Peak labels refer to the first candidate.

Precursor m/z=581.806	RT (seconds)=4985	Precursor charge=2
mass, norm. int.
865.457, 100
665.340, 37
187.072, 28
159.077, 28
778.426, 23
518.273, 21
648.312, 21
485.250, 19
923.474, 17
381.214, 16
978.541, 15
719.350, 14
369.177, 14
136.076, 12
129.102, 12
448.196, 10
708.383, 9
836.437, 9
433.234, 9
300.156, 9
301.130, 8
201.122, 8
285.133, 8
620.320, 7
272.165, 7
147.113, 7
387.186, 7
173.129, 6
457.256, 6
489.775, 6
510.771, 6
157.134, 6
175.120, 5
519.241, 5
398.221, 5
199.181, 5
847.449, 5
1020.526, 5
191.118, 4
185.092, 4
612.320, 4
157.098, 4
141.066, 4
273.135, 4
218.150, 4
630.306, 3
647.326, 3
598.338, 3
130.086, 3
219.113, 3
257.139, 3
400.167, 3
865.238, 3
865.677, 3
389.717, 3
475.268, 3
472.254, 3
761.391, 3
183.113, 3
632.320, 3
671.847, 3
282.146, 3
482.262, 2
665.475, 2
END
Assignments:
175.120 y1 +R
708.383 y5
836.437 y6 +Q
923.474 y7 +S
1020.526 y8 +P
510.771 y8^2
457.256 y3-17
Best match: AAPSQSFLWR
Confidence: fairly confident, 90%
PTMs: none | Elemental formula: C54H79N15O14 | Theoretical neutral mass: 1161.5931 Da | Explained intensity: 9% | From protein: C-type lectin domain family 10, member A (Clec10a, J3QPR7) | Residues: 21-30 | Species: Mus musculus | Observed mass: 1161.597 Da | Order taken from the database: S6-W9

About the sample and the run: Taxonomy: Mus musculus. Peptides were generated by digestion with trypsin. Spectra were acquired by HCD fragmentation; the instrument was Orbitrap Exploris 480.